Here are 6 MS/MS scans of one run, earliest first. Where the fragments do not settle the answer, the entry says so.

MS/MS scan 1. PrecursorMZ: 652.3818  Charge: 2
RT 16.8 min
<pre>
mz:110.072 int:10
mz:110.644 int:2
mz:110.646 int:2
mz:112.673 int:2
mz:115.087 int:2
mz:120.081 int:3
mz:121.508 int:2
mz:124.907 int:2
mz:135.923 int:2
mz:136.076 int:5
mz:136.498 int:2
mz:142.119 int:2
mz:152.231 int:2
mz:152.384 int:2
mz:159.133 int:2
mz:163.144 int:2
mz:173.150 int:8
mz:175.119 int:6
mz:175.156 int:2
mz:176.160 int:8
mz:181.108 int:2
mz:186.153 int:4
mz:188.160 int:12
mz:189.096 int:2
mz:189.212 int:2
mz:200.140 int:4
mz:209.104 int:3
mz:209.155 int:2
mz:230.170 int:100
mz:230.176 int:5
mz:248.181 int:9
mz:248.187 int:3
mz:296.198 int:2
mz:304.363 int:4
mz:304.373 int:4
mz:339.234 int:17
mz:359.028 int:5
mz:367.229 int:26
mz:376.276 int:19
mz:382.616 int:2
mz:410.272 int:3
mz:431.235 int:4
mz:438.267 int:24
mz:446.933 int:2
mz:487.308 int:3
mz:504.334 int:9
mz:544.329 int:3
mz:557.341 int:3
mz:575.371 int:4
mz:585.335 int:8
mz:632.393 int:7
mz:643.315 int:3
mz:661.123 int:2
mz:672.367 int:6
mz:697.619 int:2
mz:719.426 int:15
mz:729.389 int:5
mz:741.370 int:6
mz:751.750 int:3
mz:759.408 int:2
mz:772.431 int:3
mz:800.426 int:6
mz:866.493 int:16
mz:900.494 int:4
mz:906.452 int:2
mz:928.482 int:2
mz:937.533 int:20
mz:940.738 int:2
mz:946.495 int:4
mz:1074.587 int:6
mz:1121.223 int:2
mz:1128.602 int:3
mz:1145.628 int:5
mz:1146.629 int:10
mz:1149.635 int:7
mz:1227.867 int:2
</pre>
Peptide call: (tmt)-HAFSGAQK(tmt) (confidence 99%)
Annotation:
immonium H 110.07
immonium F 120.08
tag ion 230.17
a1 339.23
b1 367.23
y1 376.28
a2 410.27
b2 438.27
y2-17 487.31
y2 504.33
a3 557.34
y3 575.37
b3 585.34
y4 632.39
b4 672.37
y5 719.43
b5 729.39
a6 772.43
b6 800.43
y6 866.49
a7 900.49
b7 928.48
y7 937.53

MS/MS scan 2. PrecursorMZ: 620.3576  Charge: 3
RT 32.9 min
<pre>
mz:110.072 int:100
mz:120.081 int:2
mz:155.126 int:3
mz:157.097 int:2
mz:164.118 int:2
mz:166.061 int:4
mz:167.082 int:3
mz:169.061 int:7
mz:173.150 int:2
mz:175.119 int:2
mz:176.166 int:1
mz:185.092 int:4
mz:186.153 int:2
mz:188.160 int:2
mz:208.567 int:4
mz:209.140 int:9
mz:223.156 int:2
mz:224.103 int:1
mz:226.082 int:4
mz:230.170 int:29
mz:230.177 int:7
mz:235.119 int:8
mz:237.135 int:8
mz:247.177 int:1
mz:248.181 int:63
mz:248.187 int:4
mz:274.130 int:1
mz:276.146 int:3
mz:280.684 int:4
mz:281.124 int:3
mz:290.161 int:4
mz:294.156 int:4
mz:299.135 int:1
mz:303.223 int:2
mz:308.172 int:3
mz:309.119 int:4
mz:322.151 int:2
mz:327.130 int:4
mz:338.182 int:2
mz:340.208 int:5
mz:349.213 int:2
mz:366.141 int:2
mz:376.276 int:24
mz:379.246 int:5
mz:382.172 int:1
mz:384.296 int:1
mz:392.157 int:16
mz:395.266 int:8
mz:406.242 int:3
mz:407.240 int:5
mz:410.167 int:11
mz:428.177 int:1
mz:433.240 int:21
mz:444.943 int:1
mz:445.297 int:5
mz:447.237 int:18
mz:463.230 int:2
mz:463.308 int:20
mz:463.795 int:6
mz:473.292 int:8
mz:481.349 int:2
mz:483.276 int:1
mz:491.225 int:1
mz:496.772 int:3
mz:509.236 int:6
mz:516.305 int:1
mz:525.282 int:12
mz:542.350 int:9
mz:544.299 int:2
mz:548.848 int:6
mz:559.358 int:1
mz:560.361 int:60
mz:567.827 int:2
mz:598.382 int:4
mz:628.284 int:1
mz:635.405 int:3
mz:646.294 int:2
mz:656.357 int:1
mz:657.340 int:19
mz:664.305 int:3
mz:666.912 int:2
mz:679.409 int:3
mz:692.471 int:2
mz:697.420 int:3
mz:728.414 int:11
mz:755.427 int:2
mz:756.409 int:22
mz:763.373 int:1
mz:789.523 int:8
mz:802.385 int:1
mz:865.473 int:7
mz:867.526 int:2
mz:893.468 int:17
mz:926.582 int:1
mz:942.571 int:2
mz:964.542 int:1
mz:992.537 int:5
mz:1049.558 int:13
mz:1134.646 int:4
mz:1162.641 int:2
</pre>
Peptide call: (tmt)-AN(-nh3)GTTVHVGIHPSK(tmt) (confidence 70%) or other (confidence 30%)
Annotation:
immonium H 110.07
internal VG 157.10
internal PS-18 167.08
internal PS 185.09
internal VH-28 209.14
y2-18^2 223.16
tag ion 230.17
internal HP 235.12
internal VH 237.14
y3^2 280.68
internal HVG 294.16
internal GIH 308.17
internal HPS 322.15
internal TVH 338.18
y4-18^2 340.21
y4^2 349.21
y1 376.28
internal HVGI 407.24
y2-18 445.30
b7^2 447.24
y2 463.31
b8^2 496.77
b9^2 525.28
y3-18 542.35
y3 560.36
b5 657.34
y4-18 679.41
y4 697.42
a6 728.41
b6 756.41
a7 865.47
y6 867.53
b7 893.47
a8 964.54
b8 992.54
b9 1049.56
a10 1134.65
b10 1162.64

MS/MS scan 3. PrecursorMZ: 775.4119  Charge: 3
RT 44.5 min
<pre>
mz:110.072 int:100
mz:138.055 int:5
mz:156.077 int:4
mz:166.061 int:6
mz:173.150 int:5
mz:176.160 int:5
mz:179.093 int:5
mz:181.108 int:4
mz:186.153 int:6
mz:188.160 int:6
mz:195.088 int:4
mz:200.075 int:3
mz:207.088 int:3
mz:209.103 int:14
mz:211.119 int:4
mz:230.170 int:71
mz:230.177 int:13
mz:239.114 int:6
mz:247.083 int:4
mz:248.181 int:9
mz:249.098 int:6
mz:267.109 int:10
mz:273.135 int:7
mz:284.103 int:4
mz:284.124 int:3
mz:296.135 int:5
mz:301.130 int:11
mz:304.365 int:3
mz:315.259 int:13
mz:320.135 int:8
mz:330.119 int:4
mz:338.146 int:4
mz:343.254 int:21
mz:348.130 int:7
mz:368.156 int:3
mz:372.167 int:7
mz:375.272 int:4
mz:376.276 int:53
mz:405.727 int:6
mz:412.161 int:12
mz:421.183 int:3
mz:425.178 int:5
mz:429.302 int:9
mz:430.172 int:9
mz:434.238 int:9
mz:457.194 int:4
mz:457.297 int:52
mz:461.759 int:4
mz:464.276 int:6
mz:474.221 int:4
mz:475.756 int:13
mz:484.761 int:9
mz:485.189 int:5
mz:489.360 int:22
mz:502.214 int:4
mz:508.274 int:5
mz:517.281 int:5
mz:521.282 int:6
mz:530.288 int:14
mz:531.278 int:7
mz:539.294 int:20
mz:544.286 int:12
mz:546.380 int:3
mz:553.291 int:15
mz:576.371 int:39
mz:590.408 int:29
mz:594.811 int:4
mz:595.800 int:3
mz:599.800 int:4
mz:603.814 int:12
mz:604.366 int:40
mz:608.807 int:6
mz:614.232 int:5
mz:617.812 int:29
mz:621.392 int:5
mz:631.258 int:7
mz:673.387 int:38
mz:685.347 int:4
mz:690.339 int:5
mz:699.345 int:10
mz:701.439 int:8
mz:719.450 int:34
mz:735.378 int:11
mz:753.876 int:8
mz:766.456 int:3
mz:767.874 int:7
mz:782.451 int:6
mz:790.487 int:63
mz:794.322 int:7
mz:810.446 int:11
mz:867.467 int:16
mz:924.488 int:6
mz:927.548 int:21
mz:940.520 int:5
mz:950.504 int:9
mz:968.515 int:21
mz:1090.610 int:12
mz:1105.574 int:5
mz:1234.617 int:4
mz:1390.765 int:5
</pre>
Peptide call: (tmt)-LNFS(-h2o)HGTHEYHAETIK(tmt) (confidence 90%)
Annotation:
immonium H 110.07
internal S(-h2o)H-28 179.09
internal HA-28 181.11
internal HG 195.09
internal S(-h2o)H 207.09
internal HA 209.10
internal TH-28 211.12
tag ion 230.17
internal TH 239.11
internal HE-18 249.10
internal HE 267.11
internal YH-28 273.14
internal HGT 296.14
internal YH 301.13
a1 315.26
internal HAE-18 320.14
internal HAE 338.15
b1 343.25
internal THE 368.16
internal YHA 372.17
y1 376.28
b5^2 405.73
internal HEY-18 412.16
internal GTHE 425.18
a2 429.30
internal HEY 430.17
b6^2 434.24
b2 457.30
y6^2 464.28
b7-18^2 475.76
b7^2 484.76
y2 489.36
b8-18^2 544.29
b8^2 553.29
a3 576.37
y3 590.41
b3 604.37
b9-18^2 608.81
b9^2 617.81
b4 673.39
b10-18^2 690.34
b10^2 699.35
y4-18 701.44
y4 719.45
b11^2 767.87
a5 782.45
y5 790.49
b5 810.45
b6 867.47
y6 927.55
a7 940.52
b7-18 950.50
b7 968.52
y7 1090.61
b8 1105.57
b9 1234.62

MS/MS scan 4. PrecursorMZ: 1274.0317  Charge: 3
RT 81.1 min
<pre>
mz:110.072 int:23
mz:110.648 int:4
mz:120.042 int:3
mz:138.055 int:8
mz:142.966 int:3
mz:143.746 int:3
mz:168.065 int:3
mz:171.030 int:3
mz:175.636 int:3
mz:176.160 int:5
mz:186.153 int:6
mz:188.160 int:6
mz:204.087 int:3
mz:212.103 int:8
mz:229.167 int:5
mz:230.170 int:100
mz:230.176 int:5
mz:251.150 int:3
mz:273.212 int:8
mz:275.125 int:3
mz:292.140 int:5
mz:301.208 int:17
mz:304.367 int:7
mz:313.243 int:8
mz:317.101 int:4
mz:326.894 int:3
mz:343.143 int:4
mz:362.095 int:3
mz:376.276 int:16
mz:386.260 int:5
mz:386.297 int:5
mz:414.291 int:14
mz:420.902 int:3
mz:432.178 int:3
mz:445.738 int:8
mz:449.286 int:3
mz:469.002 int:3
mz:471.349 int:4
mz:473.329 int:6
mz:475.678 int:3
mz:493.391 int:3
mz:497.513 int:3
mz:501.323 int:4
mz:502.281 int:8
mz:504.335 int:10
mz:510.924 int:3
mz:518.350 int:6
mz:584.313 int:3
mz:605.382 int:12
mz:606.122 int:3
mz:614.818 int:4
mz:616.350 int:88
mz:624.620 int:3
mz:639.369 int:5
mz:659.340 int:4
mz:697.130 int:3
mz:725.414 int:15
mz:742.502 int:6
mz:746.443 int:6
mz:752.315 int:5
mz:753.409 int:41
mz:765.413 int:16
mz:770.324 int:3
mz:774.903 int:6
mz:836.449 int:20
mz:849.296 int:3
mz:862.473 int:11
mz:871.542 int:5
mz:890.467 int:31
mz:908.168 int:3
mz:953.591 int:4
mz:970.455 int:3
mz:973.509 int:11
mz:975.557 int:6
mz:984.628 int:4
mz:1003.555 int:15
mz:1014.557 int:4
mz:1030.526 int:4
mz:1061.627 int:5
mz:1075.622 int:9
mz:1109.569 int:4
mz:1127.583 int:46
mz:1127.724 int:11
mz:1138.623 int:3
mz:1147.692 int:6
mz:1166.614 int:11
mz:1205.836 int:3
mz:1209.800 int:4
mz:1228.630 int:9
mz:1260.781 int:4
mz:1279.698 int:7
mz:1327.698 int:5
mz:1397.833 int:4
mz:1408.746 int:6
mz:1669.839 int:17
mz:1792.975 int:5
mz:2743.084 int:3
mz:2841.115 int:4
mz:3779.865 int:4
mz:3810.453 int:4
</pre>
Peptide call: (tmt)-ALSDHHIYLEGTLLK(tmt)PNMVTPGHAC(cam)TQK(tmt) picked at isotope +1 (confidence 99%)
Annotation:
immonium H 110.07
internal PN 212.10
tag ion 230.17
internal HI 251.15
a1 273.21
internal HH 275.13
internal PGH 292.14
b1 301.21
internal PNM 343.14
y1 376.28
a2 386.30
b2 414.29
b6^2 445.74
internal LK(tmt) 471.35
a3 473.33
b3 501.32
b7^2 502.28
y2 504.34
y3 605.38
y9^2 614.82
b4 616.35
a5 725.41
b5 753.41
y4 765.41
b12-18^2 774.90
y5 836.45
a6 862.47
b6 890.47
y6 973.51
a7 975.56
b7 1003.56
y7 1030.53
b15^2 1075.62
y8-18 1109.57
y8 1127.58
a8 1138.62
b8 1166.61
y9 1228.63
b9 1279.70
y10 1327.70
b10 1408.75
y13 1669.84
b14 1792.98

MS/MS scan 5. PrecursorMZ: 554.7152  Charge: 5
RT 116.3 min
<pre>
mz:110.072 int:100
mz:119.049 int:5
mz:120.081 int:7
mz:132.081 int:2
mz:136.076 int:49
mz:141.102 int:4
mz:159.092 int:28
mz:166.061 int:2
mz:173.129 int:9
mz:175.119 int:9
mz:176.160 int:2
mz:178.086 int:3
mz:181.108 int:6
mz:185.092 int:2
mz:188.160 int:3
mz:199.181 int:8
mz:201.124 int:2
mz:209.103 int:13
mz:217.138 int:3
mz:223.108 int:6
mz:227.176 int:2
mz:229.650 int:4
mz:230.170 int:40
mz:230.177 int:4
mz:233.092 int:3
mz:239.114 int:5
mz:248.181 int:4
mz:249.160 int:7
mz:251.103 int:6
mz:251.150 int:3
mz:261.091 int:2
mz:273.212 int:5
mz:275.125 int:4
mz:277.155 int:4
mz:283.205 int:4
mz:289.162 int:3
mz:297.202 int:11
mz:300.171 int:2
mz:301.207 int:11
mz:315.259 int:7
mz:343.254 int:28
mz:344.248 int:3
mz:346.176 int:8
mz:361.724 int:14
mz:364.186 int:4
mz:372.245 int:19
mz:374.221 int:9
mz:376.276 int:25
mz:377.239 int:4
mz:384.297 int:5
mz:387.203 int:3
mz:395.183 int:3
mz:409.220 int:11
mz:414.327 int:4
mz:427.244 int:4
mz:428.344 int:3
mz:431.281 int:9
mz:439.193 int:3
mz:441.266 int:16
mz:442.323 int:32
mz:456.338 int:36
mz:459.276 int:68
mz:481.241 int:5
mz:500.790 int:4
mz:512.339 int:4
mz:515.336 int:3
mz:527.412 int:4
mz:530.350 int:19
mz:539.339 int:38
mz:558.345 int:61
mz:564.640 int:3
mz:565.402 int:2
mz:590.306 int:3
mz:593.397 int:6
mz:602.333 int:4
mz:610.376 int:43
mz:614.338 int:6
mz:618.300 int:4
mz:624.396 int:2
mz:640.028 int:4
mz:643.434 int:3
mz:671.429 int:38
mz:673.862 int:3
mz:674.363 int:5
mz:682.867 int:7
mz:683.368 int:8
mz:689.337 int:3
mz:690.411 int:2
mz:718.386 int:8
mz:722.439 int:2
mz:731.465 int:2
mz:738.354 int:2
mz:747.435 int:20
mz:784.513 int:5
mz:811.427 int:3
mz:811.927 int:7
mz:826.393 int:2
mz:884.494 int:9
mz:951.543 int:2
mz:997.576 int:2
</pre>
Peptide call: (tmt)-AASVLLYSLWAHTELHHAYK(tmt) picked at isotope +1 (confidence 99%)
Annotation:
immonium H 110.07
immonium Y 136.08
immonium W 159.09
internal SL-28 173.13
internal AH-28 181.11
internal LL-28 199.18
internal SL 201.12
internal AH 209.10
internal YS-28 223.11
internal LL 227.18
tag ion 230.17
internal YS-18 233.09
internal HT 239.11
internal LY-28 249.16
internal YS 251.10
internal LH 251.15
a1 273.21
internal HH 275.13
internal LY 277.16
internal LW 300.17
b1 301.21
a2 344.25
internal LYS-18 346.18
internal LYS 364.19
b2 372.25
y4^2 374.22
y1 376.28
internal SLW 387.20
internal WAH 395.18
a3 431.28
internal AHTE 439.19
b3-18 441.27
b3 459.28
internal HTEL 481.24
a4 530.35
y2 539.34
b4 558.35
y3 610.38
y8^2 614.34
a5 643.43
b5 671.43
y9-18^2 673.86
y9-18^2 isotope 674.36
y9^2 682.87
y9^2 isotope 683.37
y10^2 718.39
y4 747.44
b6 784.51
y11^2 811.43
y11^2 isotope 811.93
y5 884.49
y6 997.58

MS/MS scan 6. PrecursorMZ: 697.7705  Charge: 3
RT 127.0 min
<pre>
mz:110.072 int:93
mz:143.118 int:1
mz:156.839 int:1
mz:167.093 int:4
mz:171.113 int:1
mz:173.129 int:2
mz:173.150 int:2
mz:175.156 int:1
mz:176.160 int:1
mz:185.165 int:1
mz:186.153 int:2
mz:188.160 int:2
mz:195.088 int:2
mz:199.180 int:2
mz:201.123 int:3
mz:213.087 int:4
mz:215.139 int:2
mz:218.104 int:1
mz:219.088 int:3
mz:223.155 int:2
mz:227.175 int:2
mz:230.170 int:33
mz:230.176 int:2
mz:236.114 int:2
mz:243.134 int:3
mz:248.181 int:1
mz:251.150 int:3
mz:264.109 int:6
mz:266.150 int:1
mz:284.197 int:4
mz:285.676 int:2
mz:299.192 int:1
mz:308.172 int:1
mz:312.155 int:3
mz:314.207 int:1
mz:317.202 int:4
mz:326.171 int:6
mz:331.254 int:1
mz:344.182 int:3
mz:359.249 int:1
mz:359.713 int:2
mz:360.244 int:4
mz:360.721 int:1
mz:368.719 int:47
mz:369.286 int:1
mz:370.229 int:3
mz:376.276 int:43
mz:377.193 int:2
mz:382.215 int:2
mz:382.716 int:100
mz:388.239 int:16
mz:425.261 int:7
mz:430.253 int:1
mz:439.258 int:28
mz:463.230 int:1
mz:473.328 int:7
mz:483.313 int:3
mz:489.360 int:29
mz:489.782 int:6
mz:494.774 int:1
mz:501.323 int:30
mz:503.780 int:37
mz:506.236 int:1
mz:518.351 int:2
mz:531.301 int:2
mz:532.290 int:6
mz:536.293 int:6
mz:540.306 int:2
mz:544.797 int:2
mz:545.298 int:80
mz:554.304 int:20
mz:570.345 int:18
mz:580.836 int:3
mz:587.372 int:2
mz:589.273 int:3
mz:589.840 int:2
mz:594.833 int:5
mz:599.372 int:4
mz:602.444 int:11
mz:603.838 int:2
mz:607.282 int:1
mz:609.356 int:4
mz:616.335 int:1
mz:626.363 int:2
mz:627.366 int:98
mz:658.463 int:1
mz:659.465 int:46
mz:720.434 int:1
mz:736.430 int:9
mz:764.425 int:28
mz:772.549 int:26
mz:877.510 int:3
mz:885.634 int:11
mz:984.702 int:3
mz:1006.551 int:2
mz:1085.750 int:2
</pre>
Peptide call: (tmt)-SALS(-h2o)GHLETVILGLLK(tmt) (confidence 90%)
Annotation:
immonium H 110.07
internal LG-28 143.12
internal GH-28 167.09
internal LG 171.11
internal TV-28 173.13
internal GH 195.09
internal IL-28 199.18
internal TV 201.12
internal LE-28 215.14
internal HL-28 223.16
internal IL 227.18
tag ion 230.17
internal LE 243.13
internal HL 251.15
internal S(-h2o)GH 264.11
internal ILG 284.20
internal GHL 308.17
internal TVI 314.21
b1 317.20
internal LET-18 326.17
internal LET 344.18
y1-17 359.25
a2 360.24
b2-18 370.23
y1 376.28
internal LS(-h2o)GH 377.19
b6^2 382.72
b2 388.24
b7-18^2 430.25
b7^2 439.26
a3 473.33
b3-18 483.31
y2 489.36
b8-18^2 494.77
b3 501.32
b8^2 503.78
b9-18^2 545.30
b9^2 554.30
b4 570.35
b10-18^2 594.83
a5 599.37
y3 602.44
b10^2 603.84
b5-18 609.36
b5 627.37
y4 659.47
b13-18^2 736.43
b6 764.43
y5 772.55
b7 877.51
y6 885.63
y7 984.70
b8 1006.55
y8 1085.75

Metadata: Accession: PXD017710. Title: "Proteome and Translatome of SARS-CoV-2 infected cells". Sample source (organism): Homo sapiens. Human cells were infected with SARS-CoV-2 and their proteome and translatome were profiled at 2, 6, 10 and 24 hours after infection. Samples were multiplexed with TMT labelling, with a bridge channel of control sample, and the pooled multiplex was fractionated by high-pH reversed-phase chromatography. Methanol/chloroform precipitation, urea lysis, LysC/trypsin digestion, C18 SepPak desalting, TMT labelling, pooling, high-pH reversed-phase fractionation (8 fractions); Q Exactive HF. Sample details: run type: fraction series; material: cells; fraction: 8. Proteins were subjected to digestion with trypsin. MS/MS on Q Exactive HF, fragmentation by HCD.